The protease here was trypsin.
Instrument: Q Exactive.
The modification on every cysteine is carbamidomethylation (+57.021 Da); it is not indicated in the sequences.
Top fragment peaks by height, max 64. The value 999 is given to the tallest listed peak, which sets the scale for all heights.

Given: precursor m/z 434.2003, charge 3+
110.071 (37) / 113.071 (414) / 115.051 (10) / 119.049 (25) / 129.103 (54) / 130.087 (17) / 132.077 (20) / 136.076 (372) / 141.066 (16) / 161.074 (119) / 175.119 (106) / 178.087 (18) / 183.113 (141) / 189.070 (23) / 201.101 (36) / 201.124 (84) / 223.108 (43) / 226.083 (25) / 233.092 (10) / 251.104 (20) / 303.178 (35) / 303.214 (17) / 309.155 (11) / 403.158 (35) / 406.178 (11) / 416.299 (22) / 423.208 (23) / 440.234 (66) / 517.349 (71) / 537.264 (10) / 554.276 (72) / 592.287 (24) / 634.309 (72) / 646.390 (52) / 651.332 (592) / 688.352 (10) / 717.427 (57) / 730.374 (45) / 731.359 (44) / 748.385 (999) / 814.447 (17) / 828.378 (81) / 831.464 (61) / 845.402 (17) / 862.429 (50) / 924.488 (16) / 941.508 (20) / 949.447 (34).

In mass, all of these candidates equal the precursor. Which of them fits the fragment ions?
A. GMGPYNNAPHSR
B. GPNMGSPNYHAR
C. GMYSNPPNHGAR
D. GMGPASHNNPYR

GMYSNPPNHGAR, option C. b and y ions matched: 2 for A, 1 for B, 8 for C and 2 for D.

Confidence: very high
Matched peaks: 175.119 y1, 303.178 y3, 440.234 y4, 554.276 y5, 651.332 y6, 748.385 y7, 862.429 y8, 189.070 b2, 423.208 y4-NH3, 634.309 y6-NH3, 731.359 y7-NH3, 845.402 y8-NH3, 161.074 a2, 223.108 int YS-CO, 233.092 int YS-H2O, 251.104 int YS, 309.155 int NPP, 110.071 imm H, 136.076 imm Y
Another precursor seems to contribute: EVNQNAETLKR, charge 3, m/z 434.57; its peaks: 303.214 y2, 416.299 y3, 517.349 y4, 646.390 y5, 717.427 y6, 831.464 y7